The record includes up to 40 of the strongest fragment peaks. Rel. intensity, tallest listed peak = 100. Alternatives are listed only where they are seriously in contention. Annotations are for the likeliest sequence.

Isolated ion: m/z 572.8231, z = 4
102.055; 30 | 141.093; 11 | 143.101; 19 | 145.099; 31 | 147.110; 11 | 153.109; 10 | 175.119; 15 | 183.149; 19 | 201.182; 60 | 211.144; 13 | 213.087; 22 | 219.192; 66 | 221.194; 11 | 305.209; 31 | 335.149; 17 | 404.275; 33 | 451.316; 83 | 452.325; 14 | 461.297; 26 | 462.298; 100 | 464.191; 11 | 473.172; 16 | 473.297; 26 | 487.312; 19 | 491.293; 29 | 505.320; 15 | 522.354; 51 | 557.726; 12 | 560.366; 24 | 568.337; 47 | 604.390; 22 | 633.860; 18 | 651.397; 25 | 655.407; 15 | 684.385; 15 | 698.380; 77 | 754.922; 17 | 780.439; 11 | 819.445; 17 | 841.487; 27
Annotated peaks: 451.316 (y1 +K[iTRAQ8plex]), 522.354 (y2 +A), 651.397 (y3 +E), 780.439 (y4 +E), 491.293 (b1 +[iTRAQ8plex]-W), 462.298 (b2++ +K[iTRAQ8plex]), 568.337 (b4++ +PD), 633.860 (b5++ +M), 698.380 (b6++ +E), 754.922 (b7++ +L), 819.445 (b8++ +E), 213.087 (int(PD)), 473.172 (int(PDME)), 102.055 (immonium E)
Leading candidate: [iTRAQ8plex]-WK[iTRAQ8plex]PDMELEEAK[iTRAQ8plex] (99%)
Elemental formula: C82[13C]21H166N23[15N]3O29S
Calculated mass: 2287.2650 Da
Intensity explained: 49%
Species: Penaeus vannamei
Observed mass: 2287.263 Da
Order not fixed by the main ion series: P3-D4

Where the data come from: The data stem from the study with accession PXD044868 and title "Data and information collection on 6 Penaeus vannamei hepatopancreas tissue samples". In terms of species, the sample is from Penaeus vannamei. The proteins were cleaved with trypsin. The mass spectrometer was Q Exactive HF.